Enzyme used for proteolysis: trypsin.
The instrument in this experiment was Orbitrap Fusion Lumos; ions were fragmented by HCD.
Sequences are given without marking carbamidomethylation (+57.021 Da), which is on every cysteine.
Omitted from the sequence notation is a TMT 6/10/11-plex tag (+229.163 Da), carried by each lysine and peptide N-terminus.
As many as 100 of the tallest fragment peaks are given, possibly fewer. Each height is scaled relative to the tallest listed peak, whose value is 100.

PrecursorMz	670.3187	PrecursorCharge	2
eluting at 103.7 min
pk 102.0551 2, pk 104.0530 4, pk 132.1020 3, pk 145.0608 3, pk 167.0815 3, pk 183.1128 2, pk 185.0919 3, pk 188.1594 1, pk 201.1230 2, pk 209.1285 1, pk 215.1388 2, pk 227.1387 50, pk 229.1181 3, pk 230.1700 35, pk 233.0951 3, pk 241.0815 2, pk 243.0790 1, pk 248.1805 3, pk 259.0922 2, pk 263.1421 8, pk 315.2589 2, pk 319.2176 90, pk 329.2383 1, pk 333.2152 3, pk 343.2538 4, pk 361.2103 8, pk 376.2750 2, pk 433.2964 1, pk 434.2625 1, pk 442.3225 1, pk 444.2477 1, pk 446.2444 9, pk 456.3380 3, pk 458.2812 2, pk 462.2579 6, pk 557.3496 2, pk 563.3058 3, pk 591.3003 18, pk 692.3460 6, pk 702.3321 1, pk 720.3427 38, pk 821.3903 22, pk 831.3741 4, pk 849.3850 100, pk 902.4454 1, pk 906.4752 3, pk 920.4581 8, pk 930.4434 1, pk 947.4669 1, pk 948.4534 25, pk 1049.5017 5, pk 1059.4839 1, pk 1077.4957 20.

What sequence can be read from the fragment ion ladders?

At charge 2+, a precursor m/z of 670.3187 gives a neutral mass of 1338.623 Da.

b-ion ladder, read starting at the N-terminus, from a single proton (1.007):
b1 361.2103: +360.2030 = M with the terminal +229.16
b2 462.2579: +101.0476 = T
b3 591.3003: +129.0424 = E
b4 720.3427: +129.0424 = E
b5 849.3850: +129.0423 = E
b6 948.4534: +99.0684 = V
b7 1077.4957: +129.0423 = E
Mass difference, last b ion to MH+ minus H2O: 244.12 = perhaps F + P, or L/I + M (order unknown)

From these steps alone: MTEEEVE(244.12 Da).

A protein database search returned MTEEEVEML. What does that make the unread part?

- ML: calculated 244.125, observed 244.12
Its calculated mass is 1338.625 Da, and the precursor gives 1338.623.

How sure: 99%
Annotation: 132.1020: y1, 263.1421: y2, 361.2103: b1, 462.2579: b2, 591.3003: b3, 720.3427: b4, 849.3850: b5, 948.4534: b6, 1077.4957: b7, 444.2477: b2-H2O, 702.3321: b4-H2O, 831.3741: b5-H2O, 930.4434: b6-H2O, 1059.4839: b7-H2O, 333.2152: a1, 434.2625: a2, 563.3058: a3, 692.3460: a4, 821.3903: a5, 920.4581: a6, 1049.5017: a7, 201.1230: internal-EV-CO, 229.1181: internal-EV, 241.0815: internal-EE-H2O, 259.0922: internal-EE, 102.0551: immonium E, 104.0530: immonium M, 230.1700: tag ion